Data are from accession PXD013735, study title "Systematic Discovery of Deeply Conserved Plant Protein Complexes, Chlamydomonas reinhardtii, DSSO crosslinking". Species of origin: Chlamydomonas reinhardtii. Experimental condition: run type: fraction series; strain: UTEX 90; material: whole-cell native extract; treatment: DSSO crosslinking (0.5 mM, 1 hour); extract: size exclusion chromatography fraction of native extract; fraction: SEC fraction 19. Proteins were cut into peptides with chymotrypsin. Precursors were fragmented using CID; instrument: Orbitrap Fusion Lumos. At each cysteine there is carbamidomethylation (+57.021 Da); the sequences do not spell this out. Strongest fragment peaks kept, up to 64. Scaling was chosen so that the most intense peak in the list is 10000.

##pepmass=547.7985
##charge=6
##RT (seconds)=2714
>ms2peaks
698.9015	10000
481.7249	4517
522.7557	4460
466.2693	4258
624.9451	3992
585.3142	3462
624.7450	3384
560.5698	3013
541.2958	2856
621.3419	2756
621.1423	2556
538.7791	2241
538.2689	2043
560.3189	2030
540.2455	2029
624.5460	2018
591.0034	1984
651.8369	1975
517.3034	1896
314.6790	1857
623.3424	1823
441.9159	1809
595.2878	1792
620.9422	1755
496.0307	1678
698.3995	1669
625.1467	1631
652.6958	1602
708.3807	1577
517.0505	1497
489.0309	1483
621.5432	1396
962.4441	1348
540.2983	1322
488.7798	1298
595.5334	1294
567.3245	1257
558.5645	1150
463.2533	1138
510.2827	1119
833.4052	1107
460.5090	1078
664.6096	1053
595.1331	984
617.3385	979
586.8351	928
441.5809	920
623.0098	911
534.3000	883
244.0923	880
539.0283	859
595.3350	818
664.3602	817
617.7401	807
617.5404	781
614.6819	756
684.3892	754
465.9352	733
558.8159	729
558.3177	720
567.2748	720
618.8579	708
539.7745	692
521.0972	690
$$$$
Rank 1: SIRRDTEGEPLGRGTKIILHLKEDQKEY
Chance of being right: 0.90
Also possible: none in contention
Mods: none
Elemental formula: C142H237N43O46
Calculated monoisotopic mass: 3280.7528 Da
Mass error: -1.7 ppm
Share of listed intensity explained: 19%
Bonds covered: 7 of 27
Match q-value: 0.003
Protein: Histidine kinase/HSP90-like ATPase domain-containing protein (CHLRE_09g386750v5, A8J1U1)
Protein positions: 161-188
Organism: Chlamydomonas reinhardtii
Neutral mass: 3280.747 Da
Order taken from the database: S1-D5, T6-E9, P10-K16, H20-D24, Q25-Y28
Fragment annotation: y(4) 567.2748; y(9)²⁺ 595.2878; y(10)²⁺ 651.8369; y(11)²⁺ 708.3807; y(12)³⁺ 510.2827; b(5)²⁺ 314.6790; b(9)²⁺ 522.7557; b(16)³⁺ 585.3142; b(17)³⁺ 623.0098; b(19)³⁺ 698.3995; b(17)³⁺ iso1 623.3424